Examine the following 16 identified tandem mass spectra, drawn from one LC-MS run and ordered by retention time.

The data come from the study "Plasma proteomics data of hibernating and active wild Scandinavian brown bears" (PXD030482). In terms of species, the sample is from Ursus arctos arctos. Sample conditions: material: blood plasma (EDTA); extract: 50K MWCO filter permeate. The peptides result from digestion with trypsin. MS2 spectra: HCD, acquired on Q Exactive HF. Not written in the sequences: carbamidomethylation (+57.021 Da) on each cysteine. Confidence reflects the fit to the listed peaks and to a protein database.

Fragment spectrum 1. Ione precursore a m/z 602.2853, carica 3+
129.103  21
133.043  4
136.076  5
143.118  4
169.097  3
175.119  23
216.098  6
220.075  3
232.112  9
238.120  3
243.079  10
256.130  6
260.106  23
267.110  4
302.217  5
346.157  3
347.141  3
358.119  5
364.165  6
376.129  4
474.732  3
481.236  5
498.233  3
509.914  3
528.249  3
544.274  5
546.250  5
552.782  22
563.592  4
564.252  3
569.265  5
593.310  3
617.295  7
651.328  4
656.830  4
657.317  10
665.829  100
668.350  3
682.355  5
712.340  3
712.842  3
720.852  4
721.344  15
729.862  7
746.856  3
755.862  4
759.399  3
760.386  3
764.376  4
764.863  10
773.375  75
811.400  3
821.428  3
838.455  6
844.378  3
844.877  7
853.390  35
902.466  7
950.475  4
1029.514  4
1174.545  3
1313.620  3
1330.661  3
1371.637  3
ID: VCSQPEHEAVYSSRR (confidence 99%)
Order not fixed by the main ion series: P5-E6, H7-E8, A9-V10, Y11-R14
Marked peaks: y1 (175.12) | y5 (668.35) | y7 (838.46) | y9 2+ (552.78) | y11 (1330.66) | y11 2+ (665.83) | y12 2+ (729.86) | y13 2+ (773.38) | y14 2+ (853.39) | y14 3+ (569.27) | b2 (260.11) | b3 (347.14) | y5-NH3 (651.33) | y7-NH3 (821.43) | y8-NH3 (950.48) | y9-NH3 2+ (544.27) | y11-NH3 (1313.62) | y11-H2O 2+ (656.83) | y11-NH3 2+ (657.32) | y12-H2O 2+ (720.85) | y12-NH3 2+ (721.34) | y13-H2O 2+ (764.38) | y13-NH3 2+ (764.86) | y14-H2O 2+ (844.38) | y14-NH3 2+ (844.88) | a2 (232.11) | SQ internal (216.10) | EH internal (267.11) | CSQ-H2O internal (358.12) | PEH internal (364.17) | CSQ internal (376.13) | immonium C(cam) (133.04) | immonium Y (136.08)

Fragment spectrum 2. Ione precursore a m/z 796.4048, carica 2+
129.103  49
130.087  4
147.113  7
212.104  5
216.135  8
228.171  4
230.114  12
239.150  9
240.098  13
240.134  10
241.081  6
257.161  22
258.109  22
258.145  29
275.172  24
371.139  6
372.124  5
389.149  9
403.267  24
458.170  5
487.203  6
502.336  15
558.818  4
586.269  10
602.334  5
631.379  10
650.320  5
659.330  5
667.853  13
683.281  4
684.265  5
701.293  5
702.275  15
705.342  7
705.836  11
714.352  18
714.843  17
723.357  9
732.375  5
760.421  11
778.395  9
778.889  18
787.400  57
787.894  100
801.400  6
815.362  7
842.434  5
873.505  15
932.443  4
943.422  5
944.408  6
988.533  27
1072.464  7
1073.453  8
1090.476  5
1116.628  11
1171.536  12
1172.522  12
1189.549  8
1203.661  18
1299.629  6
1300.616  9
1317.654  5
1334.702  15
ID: QEMSKDLEEVKQK (confidence 99%)
Order not fixed by the main ion series: none
Marked peaks: y1 (147.11) | y2 (275.17) | y3 (403.27) | y4 (502.34) | y5 (631.38) | y6 (760.42) | y7 (873.51) | y8 (988.53) | y9 (1116.63) | y9 2+ (558.82) | y10 (1203.66) | y10 2+ (602.33) | y11 (1334.70) | y11 2+ (667.85) | y12 2+ (732.38) | b2 (258.11) | b3 (389.15) | b9 (1090.48) | b10 (1189.55) | b12 2+ (723.36) | y1-H2O (129.10) | y1-NH3 (130.09) | y2-H2O (257.16) | y2-NH3 (258.15) | b2-H2O (240.10) | b2-NH3 (241.08) | b3-H2O (371.14) | b3-NH3 (372.12) | b4-H2O (458.17) | b5-H2O (586.27) | b6-H2O (701.29) | b6-NH3 (702.28) | b7-NH3 (815.36) | b8-H2O (943.42) | b8-NH3 (944.41) | b9-H2O (1072.46) | b9-NH3 (1073.45) | b10-H2O (1171.54) | b10-NH3 (1172.52) | b11-H2O (1299.63) | b11-NH3 (1300.62) | b11-H2O 2+ (650.32) | b12-H2O 2+ (714.35) | b12-NH3 2+ (714.84) | a2 (230.11) | p-H2O 2+ (787.40) | p-NH3 2+ (787.89) | SK internal (216.14) | VK internal (228.17) | DLEE internal (487.20)

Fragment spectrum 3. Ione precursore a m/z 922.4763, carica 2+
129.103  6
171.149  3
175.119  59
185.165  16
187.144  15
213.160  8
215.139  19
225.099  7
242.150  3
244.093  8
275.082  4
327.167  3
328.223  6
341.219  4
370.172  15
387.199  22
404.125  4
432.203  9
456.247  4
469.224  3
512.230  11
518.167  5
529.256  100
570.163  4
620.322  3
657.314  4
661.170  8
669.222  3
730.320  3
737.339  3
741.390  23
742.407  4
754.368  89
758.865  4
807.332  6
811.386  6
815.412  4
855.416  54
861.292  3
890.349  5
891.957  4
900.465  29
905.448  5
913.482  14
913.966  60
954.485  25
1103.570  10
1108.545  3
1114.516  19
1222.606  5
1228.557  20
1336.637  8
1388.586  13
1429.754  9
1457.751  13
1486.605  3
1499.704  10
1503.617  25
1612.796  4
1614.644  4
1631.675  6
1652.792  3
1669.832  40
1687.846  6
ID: TIIYNNNNRPSGIPDR (confidence 90%)
Order not fixed by the main ion series: T1-I2, Y4-R9, P10-I13, P14-D15
Marked peaks: y1 (175.12) | y3 (387.20) | y7 (741.39) | y13 2+ (758.87) | y14 2+ (815.41) | b2 (215.14) | b3 (328.22) | b9 (1103.57) | b13 (1457.75) | b15 (1669.83) | y3-NH3 (370.17) | y10-NH3 (1108.55) | y12-NH3 (1336.64) | y13-NH3 (1499.70) | y14-NH3 (1612.80) | b15-NH3 (1652.79) | a2 (187.14) | a13 (1429.75) | p-NH3 2+ (913.97)

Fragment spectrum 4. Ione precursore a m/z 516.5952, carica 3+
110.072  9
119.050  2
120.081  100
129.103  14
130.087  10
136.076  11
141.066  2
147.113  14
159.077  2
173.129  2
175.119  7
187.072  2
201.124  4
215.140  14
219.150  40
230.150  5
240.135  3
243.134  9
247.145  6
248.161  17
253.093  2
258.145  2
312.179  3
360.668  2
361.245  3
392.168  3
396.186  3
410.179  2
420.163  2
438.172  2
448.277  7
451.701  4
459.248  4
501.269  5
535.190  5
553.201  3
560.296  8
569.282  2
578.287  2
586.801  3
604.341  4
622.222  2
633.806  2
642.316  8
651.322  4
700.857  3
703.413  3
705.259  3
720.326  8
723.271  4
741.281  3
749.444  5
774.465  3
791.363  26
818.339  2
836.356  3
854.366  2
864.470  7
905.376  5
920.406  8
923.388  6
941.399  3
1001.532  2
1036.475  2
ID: FVEGNHDSTISLTK (confidence 99%)
Order not fixed by the main ion series: G4-N5, S8-I10
Marked peaks: y1 (147.11) | y2 (248.16) | y3 (361.25) | y4 (448.28) | y7 (749.44) | y8 (864.47) | y9 (1001.53) | y9 2+ (501.27) | y11 2+ (586.80) | y12 2+ (651.32) | y13 2+ (700.86) | b2 (247.15) | y1-H2O (129.10) | y1-NH3 (130.09) | y2-H2O (230.15) | y11-NH3 2+ (578.29) | y12-H2O 2+ (642.32) | a2 (219.15) | EG-CO internal (159.08) | IS-CO internal (173.13) | EG internal (187.07) | IS internal (201.12) | TI internal (215.14) | HD internal (253.09) | EGNH internal (438.17) | immonium H (110.07) | immonium F (120.08)

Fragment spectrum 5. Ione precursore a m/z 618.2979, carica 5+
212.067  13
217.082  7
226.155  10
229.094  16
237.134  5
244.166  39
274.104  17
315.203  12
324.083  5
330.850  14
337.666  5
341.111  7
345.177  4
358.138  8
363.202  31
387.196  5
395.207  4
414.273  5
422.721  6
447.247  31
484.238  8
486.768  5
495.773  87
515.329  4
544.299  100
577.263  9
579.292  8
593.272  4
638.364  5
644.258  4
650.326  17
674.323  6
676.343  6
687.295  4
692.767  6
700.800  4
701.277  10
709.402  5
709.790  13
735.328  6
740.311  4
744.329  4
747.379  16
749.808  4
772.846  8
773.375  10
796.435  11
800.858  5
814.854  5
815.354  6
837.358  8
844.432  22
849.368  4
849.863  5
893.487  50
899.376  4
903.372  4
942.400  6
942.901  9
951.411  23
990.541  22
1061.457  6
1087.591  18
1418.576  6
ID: NNEGTYYTSHHNPLSEGVPPPSASHVAPK (confidence 99%)
Order not fixed by the main ion series: G4-N12, P13-L14, S15-G17, S24-H25, P28-K29
Marked peaks: y2 (244.17) | y3 (315.20) | y4 (414.27) | y6 (638.36) | y7 (709.40) | y8 (796.44) | y9 (893.49) | y9 2+ (447.25) | y10 (990.54) | y10 2+ (495.77) | y10 3+ (330.85) | y11 (1087.59) | y11 2+ (544.30) | y11 3+ (363.20) | b2 (229.09) | b3 (358.14) | b12 (1418.58) | b12 2+ (709.79) | b14 2+ (814.85) | b17 2+ (951.41) | y2-H2O (226.16) | y10-H2O 2+ (486.77) | b2-NH3 (212.07) | b3-NH3 (341.11) | b11-NH3 2+ (644.26) | b12-NH3 2+ (701.28) | b13-NH3 2+ (749.81) | b15-H2O 2+ (849.37) | b15-NH3 2+ (849.86) | b17-H2O 2+ (942.40) | b17-NH3 2+ (942.90) | SE internal (217.08) | HV internal (237.13) | SEG internal (274.10) | ASHV internal (395.21) | PLSEG internal (484.24) | PSASHV internal (579.29) | b14 2+ isotope (815.35)

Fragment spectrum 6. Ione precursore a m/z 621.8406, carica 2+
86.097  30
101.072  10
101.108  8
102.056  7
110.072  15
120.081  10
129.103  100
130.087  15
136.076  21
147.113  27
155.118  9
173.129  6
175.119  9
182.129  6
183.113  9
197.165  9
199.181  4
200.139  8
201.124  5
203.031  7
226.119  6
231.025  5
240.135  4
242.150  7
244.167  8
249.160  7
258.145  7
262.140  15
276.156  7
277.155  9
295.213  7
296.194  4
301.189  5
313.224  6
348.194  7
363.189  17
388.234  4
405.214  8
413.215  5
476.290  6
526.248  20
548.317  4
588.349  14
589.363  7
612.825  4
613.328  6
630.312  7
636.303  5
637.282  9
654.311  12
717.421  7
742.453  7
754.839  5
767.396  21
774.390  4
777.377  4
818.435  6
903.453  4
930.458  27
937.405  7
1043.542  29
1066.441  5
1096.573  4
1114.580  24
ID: KALYLQYTDK (confidence 99%)
Order not fixed by the main ion series: none
Marked peaks: y1 (147.11) | y2 (262.14) | y3 (363.19) | y4 (526.25) | y5 (654.31) | y6 (767.40) | y7 (930.46) | y8 (1043.54) | y9 (1114.58) | b2 (200.14) | b3 (313.22) | b4 (476.29) | b9 (1096.57) | y1-H2O (129.10) | y1-NH3 (130.09) | y5-H2O (636.30) | y5-NH3 (637.28) | b2-H2O (182.13) | b2-NH3 (183.11) | b3-H2O (295.21) | b3-NH3 (296.19) | a1 (101.11) | p-NH3 2+ (613.33) | LQ internal (242.15) | LY-CO internal (249.16) | LY internal (277.16) | ALY internal (348.19) | YLQ internal (405.21) | immonium L/I (86.10) | immonium Q (101.07) | immonium Y (136.08)

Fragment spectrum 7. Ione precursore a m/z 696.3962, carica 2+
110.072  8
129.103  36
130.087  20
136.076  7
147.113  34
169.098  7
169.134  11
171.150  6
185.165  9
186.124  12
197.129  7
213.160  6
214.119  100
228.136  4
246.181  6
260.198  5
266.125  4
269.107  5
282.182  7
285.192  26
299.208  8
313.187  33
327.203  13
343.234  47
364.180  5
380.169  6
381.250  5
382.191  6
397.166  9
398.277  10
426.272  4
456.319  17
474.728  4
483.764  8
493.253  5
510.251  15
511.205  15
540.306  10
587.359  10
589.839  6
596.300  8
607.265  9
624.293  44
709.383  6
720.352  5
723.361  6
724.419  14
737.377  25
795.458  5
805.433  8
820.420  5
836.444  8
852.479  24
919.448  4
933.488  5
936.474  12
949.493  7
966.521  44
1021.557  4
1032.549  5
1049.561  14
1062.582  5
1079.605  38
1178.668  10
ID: GGVVLNGAHMLPVK (confidence 99%)
Order not fixed by the main ion series: G1-V3
Marked peaks: y1 (147.11) | y2 (246.18) | y3 (343.23) | y4 (456.32) | y5 (587.36) | y6 (724.42) | y7 (795.46) | y8 (852.48) | y9 (966.52) | y9 2+ (483.76) | y10 (1079.61) | y11 (1178.67) | y11 2+ (589.84) | b3 (214.12) | b4 (313.19) | b5 (426.27) | b9 (805.43) | b10 (936.47) | b11 (1049.56) | y1-H2O (129.10) | y1-NH3 (130.09) | y9-NH3 (949.49) | y10-NH3 (1062.58) | b10-NH3 (919.45) | a3 (186.12) | a4 (285.19) | a5 (398.28) | a11 (1021.56) | PV-CO internal (169.13) | VL-CO internal (185.17) | PV internal (197.13) | VL internal (213.16) | LN internal (228.14) | GAH internal (266.13) | HM internal (269.11) | VLN internal (327.20) | NGAH internal (380.17) | HML internal (382.19) | GAHM internal (397.17) | immonium H (110.07)

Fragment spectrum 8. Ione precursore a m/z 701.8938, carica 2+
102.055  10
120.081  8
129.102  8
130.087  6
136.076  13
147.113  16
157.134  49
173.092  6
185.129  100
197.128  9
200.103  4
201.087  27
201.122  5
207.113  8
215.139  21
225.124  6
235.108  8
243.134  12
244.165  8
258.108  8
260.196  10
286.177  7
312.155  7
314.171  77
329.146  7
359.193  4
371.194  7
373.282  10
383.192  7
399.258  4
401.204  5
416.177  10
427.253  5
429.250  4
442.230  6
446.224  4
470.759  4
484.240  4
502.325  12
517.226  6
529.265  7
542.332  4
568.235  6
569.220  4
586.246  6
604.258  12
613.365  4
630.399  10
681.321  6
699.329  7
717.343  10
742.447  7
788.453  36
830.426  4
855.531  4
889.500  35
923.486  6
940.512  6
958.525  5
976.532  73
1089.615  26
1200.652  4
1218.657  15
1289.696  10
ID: IAELSTSAQEIIK (confidence 99%)
Order not fixed by the main ion series: S7-Q9
Marked peaks: y1 (147.11) | y2 (260.20) | y3 (373.28) | y4 (502.33) | y7 (788.45) | y8 (889.50) | y9 (976.53) | y10 (1089.62) | y11 (1218.66) | y12 (1289.70) | b2 (185.13) | b3 (314.17) | b4 (427.25) | y1-H2O (129.10) | y1-NH3 (130.09) | y9-H2O (958.53) | y11-H2O (1200.65) | a2 (157.13) | a3 (286.18) | a4 (399.26) | AE-CO internal (173.09) | AQ internal (200.10) | AE internal (201.09) | LS internal (201.12) | EL-CO internal (215.14) | EL-H2O internal (225.12) | EL internal (243.13) | QE internal (258.11) | AQE internal (329.15) | QEI internal (371.19) | AELS internal (401.20) | SAQE internal (416.18) | AQEI internal (442.23) | immonium E (102.06)

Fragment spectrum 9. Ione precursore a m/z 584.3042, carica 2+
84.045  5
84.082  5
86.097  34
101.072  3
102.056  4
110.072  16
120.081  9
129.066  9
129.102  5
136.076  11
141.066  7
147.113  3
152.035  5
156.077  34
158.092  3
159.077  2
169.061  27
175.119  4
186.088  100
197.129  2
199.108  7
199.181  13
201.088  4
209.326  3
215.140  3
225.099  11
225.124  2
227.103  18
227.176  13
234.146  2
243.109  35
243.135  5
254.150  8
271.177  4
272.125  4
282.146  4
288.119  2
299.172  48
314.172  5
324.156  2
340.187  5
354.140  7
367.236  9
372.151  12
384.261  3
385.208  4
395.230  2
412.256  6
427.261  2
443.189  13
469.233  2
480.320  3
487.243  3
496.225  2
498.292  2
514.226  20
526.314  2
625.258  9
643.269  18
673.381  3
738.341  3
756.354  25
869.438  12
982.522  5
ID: GQLLLEAAESH (confidence 99%)
Order not fixed by the main ion series: G1-Q2
Marked peaks: y1 (156.08) | y2 (243.11) | y3 (372.15) | y4 (443.19) | y5 (514.23) | y6 (643.27) | y7 (756.35) | y8 (869.44) | y9 (982.52) | b2 (186.09) | b3 (299.17) | b4 (412.26) | y2-H2O (225.10) | y3-H2O (354.14) | y6-H2O (625.26) | y7-H2O (738.34) | b2-NH3 (169.06) | b3-NH3 (282.15) | b4-NH3 (395.23) | a2 (158.09) | a3 (271.18) | a4 (384.26) | LL-CO internal (199.18) | EA internal (201.09) | LE-CO internal (215.14) | LE-H2O internal (225.12) | LL internal (227.18) | LE internal (243.14) | EAA internal (272.13) | AES internal (288.12) | LEA internal (314.17) | LEAA internal (385.21) | immonium E-H2O (84.05) | immonium L/I (86.10) | immonium Q (101.07) | immonium E (102.06) | immonium H (110.07)

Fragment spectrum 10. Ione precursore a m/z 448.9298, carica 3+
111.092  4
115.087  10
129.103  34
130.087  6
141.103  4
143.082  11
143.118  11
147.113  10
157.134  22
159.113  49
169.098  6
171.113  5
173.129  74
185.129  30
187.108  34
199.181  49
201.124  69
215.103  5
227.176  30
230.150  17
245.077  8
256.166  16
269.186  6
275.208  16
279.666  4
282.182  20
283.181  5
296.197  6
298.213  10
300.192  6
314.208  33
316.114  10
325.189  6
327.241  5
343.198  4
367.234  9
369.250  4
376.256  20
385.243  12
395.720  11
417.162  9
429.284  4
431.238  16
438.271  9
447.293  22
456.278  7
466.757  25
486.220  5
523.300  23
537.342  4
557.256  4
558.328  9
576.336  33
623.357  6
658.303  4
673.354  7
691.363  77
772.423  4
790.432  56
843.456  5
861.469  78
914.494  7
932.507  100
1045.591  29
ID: VSLLAAVDEATKK (confidence 99%)
Source protein: Apolipoprotein A-I (APOA1, A0A452S0P0)
Order not fixed by the main ion series: none
Marked peaks: y1 (147.11) | y2 (275.21) | y3 (376.26) | y4 (447.29) | y5 (576.34) | y6 (691.36) | y7 (790.43) | y7 2+ (395.72) | y8 (861.47) | y8 2+ (431.24) | y9 (932.51) | y9 2+ (466.76) | y10 (1045.59) | y10 2+ (523.30) | y12 2+ (623.36) | b2 (187.11) | b3 (300.19) | y1-H2O (129.10) | y1-NH3 (130.09) | y4-H2O (429.28) | y5-H2O (558.33) | y5-H2O 2+ (279.67) | y6-H2O (673.35) | y7-H2O (772.42) | y8-H2O (843.46) | y9-H2O (914.49) | b2-H2O (169.10) | b3-H2O (282.18) | b6-H2O (537.34) | a2 (159.11) | AA-CO internal (115.09) | AA internal (143.08) | AV-CO internal (143.12) | LA-CO internal (157.13) | AV internal (171.11) | SL-CO internal (173.13) | LA internal (185.13) | LL-CO internal (199.18) | SL internal (201.12) | VD internal (215.10) | LL internal (227.18) | TK internal (230.15) | DE internal (245.08) | LAA internal (256.17) | SLL-H2O internal (296.20) | LLA internal (298.21) | SLL internal (314.21) | DEA internal (316.11) | LLAA internal (369.25) | SLLA internal (385.24) | DEAT internal (417.16)

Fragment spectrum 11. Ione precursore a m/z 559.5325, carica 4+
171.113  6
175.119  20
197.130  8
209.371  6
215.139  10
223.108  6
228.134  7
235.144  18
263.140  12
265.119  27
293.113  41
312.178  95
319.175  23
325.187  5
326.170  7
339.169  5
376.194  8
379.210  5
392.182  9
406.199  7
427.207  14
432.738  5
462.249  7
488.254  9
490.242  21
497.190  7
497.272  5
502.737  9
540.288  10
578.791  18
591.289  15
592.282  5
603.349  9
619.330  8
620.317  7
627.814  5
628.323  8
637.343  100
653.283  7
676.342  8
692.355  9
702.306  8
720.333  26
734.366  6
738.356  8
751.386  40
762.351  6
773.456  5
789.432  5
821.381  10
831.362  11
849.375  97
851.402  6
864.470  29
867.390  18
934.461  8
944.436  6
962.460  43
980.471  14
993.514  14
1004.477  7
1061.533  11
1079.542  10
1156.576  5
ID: EGAIHTEEIVYELNPLDHR (confidence 99%)
Order not fixed by the main ion series: E1-E8
Marked peaks: y1 (175.12) | y2 (312.18) | y3 (427.21) | y4 (540.29) | y5 (637.34) | y5 2+ (319.18) | y6 (751.39) | y6 2+ (376.19) | y7 (864.47) | y7 2+ (432.74) | y8 (993.51) | y9 (1156.58) | y9 2+ (578.79) | y10 2+ (628.32) | b8 (867.39) | b9 (980.47) | b10 (1079.54) | y5-H2O (619.33) | y5-NH3 (620.32) | y6-NH3 (734.37) | y8-H2O 2+ (488.25) | b5-H2O (490.24) | b6-H2O (591.29) | b7-H2O (720.33) | b8-H2O (849.38) | b10-H2O (1061.53) | LN internal (228.13) | VY-CO internal (235.14) | VY internal (263.14) | YE-CO internal (265.12) | YE internal (293.11) | LNP internal (325.19) | PLD internal (326.17) | GAIH internal (379.21) | VYE internal (392.18) | YEL internal (406.20)

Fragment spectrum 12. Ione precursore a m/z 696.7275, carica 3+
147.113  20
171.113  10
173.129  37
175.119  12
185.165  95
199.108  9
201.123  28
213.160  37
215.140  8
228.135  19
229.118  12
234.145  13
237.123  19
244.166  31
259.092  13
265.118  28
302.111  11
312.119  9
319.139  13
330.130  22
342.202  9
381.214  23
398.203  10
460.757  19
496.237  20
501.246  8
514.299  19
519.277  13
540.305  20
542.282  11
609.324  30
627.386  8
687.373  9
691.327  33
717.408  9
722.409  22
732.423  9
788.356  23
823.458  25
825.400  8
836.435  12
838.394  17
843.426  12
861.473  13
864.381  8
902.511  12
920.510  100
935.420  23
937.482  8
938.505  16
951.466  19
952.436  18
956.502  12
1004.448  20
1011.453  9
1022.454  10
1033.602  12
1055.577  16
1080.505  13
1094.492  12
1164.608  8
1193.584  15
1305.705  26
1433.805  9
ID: LVEEALKGSQLPTILDFSK (confidence 99%)
Order not fixed by the main ion series: L1-V2, E4-A5, G8-Q10
Marked peaks: y1 (147.11) | y2 (234.15) | y3 (381.21) | y4 (496.24) | y5 (609.32) | y6 (722.41) | y7 (823.46) | y8 (920.51) | y8 2+ (460.76) | y9 (1033.60) | y12 (1305.71) | y13 (1433.81) | y13 2+ (717.41) | y17 2+ (938.51) | b2 (213.16) | b3 (342.20) | b5 (542.28) | b10 (1055.58) | a2 (185.17) | PT-CO internal (171.11) | PT internal (199.11) | TI internal (215.14) | VE internal (229.12) | EE internal (259.09) | EEA-H2O internal (312.12) | EEA internal (330.13) | PTILD internal (540.31) | PTILDF internal (687.37)
Likely interfering peptide: SLYHSEAFSINFGDTEAAK, charge 3, m/z 696.33; its peaks: b2 (201.12) | b4 (501.25) | y5 (519.28) | y7 (691.33) | b7 (788.36) | y8 (838.39) | y9 (952.44) | b9 (1022.45)

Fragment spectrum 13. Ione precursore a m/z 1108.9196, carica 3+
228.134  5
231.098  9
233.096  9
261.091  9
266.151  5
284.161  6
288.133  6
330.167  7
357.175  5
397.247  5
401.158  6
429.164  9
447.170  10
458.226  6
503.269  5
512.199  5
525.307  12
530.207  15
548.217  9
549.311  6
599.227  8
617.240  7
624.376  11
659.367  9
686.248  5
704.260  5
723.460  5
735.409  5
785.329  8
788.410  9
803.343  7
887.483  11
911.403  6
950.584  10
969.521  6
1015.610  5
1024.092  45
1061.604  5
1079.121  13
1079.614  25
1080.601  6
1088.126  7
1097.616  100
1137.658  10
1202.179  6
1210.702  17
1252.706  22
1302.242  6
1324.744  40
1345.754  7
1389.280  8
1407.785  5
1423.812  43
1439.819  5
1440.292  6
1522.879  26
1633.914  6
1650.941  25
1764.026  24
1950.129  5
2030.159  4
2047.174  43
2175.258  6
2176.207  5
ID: EMWTSSVTEVQPSVLQVVNLPIVERPVCK (confidence 99%)
Order not fixed by the main ion series: E1-M2, S13-V14, P21-I22, P26-K29
Marked peaks: y4 (503.27) | y5 (659.37) | y6 (788.41) | y7 (887.48) | y9 (1097.62) | y9 2+ (549.31) | y10 (1210.70) | y11 (1324.74) | y12 (1423.81) | y13 (1522.88) | y14 (1650.94) | y15 (1764.03) | y17 (1950.13) | y18 (2047.17) | y18 2+ (1024.09) | y19 (2175.26) | y19 2+ (1088.13) | y20 2+ (1137.66) | y21 2+ (1202.18) | y22 2+ (1252.71) | y23 2+ (1302.24) | y24 2+ (1345.75) | y25 2+ (1389.28) | b2 (261.09) | b3 (447.17) | b4 (548.22) | y9-H2O (1079.61) | y9-NH3 (1080.60) | y14-NH3 (1633.91) | y18-NH3 (2030.16) | y19-H2O 2+ (1079.12) | b3-H2O (429.16) | b4-H2O (530.21) | b5-H2O (617.24) | b7-H2O (803.34) | a2 (233.10) | VQ internal (228.13) | TE internal (231.10) | PSV-H2O internal (266.15) | PSV internal (284.16) | WT internal (288.13) | VTE internal (330.17) | EVQ internal (357.18) | PSVL internal (397.25) | TEVQ internal (458.23) | PSVLQ internal (525.31) | PSVLQV internal (624.38)

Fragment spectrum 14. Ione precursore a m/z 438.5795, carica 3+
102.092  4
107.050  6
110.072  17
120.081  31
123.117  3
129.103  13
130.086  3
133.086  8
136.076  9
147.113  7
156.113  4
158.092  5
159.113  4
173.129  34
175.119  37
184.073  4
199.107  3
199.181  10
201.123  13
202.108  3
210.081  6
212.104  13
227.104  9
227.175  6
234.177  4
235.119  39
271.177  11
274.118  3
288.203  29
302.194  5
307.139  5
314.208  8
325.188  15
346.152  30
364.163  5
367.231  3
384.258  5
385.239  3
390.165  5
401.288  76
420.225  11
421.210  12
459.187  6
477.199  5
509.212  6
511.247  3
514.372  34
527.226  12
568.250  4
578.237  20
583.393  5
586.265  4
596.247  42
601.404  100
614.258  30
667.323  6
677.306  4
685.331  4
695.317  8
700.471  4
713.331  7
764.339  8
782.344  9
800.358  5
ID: HPEYSVSLLLR (confidence 99%)
Order not fixed by the main ion series: H1-P2
Marked peaks: y1 (175.12) | y2 (288.20) | y3 (401.29) | y4 (514.37) | y5 (601.40) | y6 (700.47) | b2 (235.12) | b3 (364.16) | b4 (527.23) | b5 (614.26) | b6 (713.33) | b7 (800.36) | y1-NH3 (158.09) | y2-NH3 (271.18) | y3-NH3 (384.26) | y5-H2O (583.39) | b3-H2O (346.15) | b4-H2O (509.21) | b5-H2O (596.25) | b6-H2O (695.32) | b7-H2O (782.34) | a5 (586.27) | a6 (685.33) | SL-CO internal (173.13) | PE-CO internal (199.11) | LL-CO internal (199.18) | SL internal (201.12) | PE internal (227.10) | LL internal (227.18) | SLL internal (314.21) | PEY internal (390.17) | PEYS internal (477.20) | immonium H (110.07) | immonium Y (136.08)

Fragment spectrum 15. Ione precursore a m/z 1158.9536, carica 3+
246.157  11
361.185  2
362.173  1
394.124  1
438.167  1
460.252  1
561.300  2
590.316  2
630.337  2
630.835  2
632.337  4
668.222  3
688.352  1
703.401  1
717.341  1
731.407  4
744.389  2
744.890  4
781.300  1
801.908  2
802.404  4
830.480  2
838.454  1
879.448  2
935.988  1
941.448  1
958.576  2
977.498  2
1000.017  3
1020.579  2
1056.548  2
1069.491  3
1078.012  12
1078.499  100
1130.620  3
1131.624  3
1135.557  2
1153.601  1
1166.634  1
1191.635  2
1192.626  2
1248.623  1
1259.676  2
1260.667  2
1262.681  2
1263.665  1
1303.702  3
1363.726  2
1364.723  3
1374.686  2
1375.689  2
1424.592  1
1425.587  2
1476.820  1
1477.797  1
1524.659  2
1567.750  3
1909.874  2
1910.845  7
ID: AFQQLLHTLNHPDNQLQLTAGNGLFISENIK (confidence 90%)
Order not fixed by the main ion series: A1-H7, T8-N10, P12-Q15, G21-N22, G23-F25, S27-K31
Marked peaks: y5 (590.32) | y6 (703.40) | y9 (1020.58) | y11 (1191.64) | y12 (1262.68) | y13 (1363.73) | y14 (1476.82) | b7 (838.45) | b10 (1166.63) | b11 (1303.70) | b15 2+ (879.45) | b16 2+ (935.99) | b17 2+ (1000.02) | b18 2+ (1056.55) | y23-H2O 2+ (1259.68) | y13 isotope (1364.72)

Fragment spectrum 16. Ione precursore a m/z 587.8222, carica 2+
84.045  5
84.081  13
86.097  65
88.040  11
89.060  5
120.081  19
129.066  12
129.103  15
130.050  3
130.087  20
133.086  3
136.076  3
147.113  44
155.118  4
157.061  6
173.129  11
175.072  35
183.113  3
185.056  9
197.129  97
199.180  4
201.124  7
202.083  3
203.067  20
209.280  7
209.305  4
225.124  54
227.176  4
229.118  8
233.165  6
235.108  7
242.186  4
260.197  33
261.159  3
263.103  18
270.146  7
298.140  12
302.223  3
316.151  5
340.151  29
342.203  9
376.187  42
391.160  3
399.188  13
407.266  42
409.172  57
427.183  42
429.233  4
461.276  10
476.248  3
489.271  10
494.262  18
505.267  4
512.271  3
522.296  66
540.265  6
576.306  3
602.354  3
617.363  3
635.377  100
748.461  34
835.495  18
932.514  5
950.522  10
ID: (-17.03)-QIDSLIDFLK (confidence 99%)
Order not fixed by the main ion series: Q1-I2
Marked peaks: y1 (147.11) | y2 (260.20) | y3 (407.27) | y4 (522.30) | y5 (635.38) | y6 (748.46) | y7 (835.50) | y8 (950.52) | b2 (225.12) | b3 (340.15) | b4 (427.18) | b5 (540.27) | y1-H2O (129.10) | y1-NH3 (130.09) | y2-H2O (242.19) | y4-NH3 (505.27) | y5-H2O (617.36) | y8-H2O (932.51) | b4-H2O (409.17) | a1 (84.05) | a2 (197.13) | a4 (399.19) | a5 (512.27) | SL-CO internal (173.13) | DS-CO internal (175.07) | SL-H2O internal (183.11) | DS-H2O internal (185.06) | LI-CO internal (199.18) | SL internal (201.12) | DS internal (203.07) | LI internal (227.18) | ID internal (229.12) | FL-CO internal (233.17) | DF-CO internal (235.11) | FL internal (261.16) | DF internal (263.10) | IDS-H2O internal (298.14) | IDS internal (316.15) | LID internal (342.20) | IDF internal (376.19) | IDSL internal (429.23) | LIDF internal (489.27) | immonium K-NH3 (84.08) | immonium L/I (86.10) | immonium D (88.04) | immonium F (120.08)